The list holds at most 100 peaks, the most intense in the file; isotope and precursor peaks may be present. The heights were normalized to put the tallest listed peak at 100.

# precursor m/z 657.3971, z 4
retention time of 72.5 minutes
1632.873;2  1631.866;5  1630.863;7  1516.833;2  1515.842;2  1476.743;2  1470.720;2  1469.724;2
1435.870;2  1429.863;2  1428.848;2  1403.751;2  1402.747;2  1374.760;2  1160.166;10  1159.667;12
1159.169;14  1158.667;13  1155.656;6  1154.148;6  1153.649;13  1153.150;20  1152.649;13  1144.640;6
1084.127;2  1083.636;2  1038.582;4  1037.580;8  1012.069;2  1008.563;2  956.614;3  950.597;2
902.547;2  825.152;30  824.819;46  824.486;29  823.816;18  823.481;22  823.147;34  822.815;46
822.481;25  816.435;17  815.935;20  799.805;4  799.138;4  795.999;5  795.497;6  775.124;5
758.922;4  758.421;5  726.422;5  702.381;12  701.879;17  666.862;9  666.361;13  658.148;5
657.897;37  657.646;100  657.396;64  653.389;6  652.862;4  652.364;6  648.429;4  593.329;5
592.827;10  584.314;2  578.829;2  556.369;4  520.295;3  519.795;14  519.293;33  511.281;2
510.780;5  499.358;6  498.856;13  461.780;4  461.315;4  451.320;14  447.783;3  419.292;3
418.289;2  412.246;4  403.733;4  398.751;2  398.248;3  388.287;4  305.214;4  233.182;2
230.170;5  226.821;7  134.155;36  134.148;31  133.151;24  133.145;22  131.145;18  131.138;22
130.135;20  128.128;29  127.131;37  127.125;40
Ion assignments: 451.320 y1 +K[TMTpro], 498.856 y3++ +LK[TMTpro], 556.369 y4++ +D, 648.429 y6++ +AL, 795.497 y8++ +FF, 902.547 y10++ +VD, 1083.636 y13++ +PQH, 461.315 b1 +[TMTpro]-R, 412.246 b4++ +PQH, 461.780 b5++ +V, 1037.580 b6 +D, 519.293 b6++, 592.827 b7++ +F, 666.361 b8++ +F, 1402.747 b9 +A, 701.879 b9++, 1515.842 b10 +L, 758.421 b10++, 1630.863 b11 +D, 815.935 b11++, 403.733 b4-NH3++, 510.780 b6-NH3++, 584.314 b7-NH3++, 1374.760 a9, 657.396 parent++++, 305.214 cleaved tag, 127.125 reporter, 127.131 reporter, 128.128 reporter, 130.135 reporter, 131.138 reporter, 131.145 reporter, 133.145 reporter, 133.151 reporter, 134.148 reporter, 134.155 reporter, 499.358 y3++ iso1, 511.281 b6-NH3++ iso1, 519.795 b6++ iso1, 520.295 b6++ iso2, 593.329 b7++ iso1, 657.646 parent++++ iso1, 657.897 parent++++ iso2, 658.148 parent++++ iso3, 666.862 b8++ iso1, 702.381 b9++ iso1, 758.922 b10++ iso1, 795.999 y8++ iso1, 816.435 b11++ iso1, 1038.582 b6 iso1, 1403.751 b9 iso1, 1516.833 b10 iso1, 1631.866 b11 iso1, 1632.873 b11 iso2
Shortlist:
- [TMTpro]-RPQHVDFFALDLK[TMTpro]K[TMTpro] 0.99
Molecular formula: C104[13C]21H199N25[15N]6O29; Monoisotopic mass: 2625.5577 Da; Mass error: +0.6 ppm; Share of listed intensity explained: 63%; Stretches of unproven order: P2-H4, L12-K13

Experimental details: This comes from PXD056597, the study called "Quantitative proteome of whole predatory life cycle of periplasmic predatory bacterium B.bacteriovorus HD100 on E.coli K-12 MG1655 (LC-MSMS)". The sample is from Bdellovibrio bacteriovorus HD100. Recorded for this sample: strain: HD100 and K-12 MG1655; material: cell pellet; genotype: wild type; medium: Ca/HEPES buffer. Protein digestion was performed with trypsin. Which instrument? Orbitrap Fusion Lumos.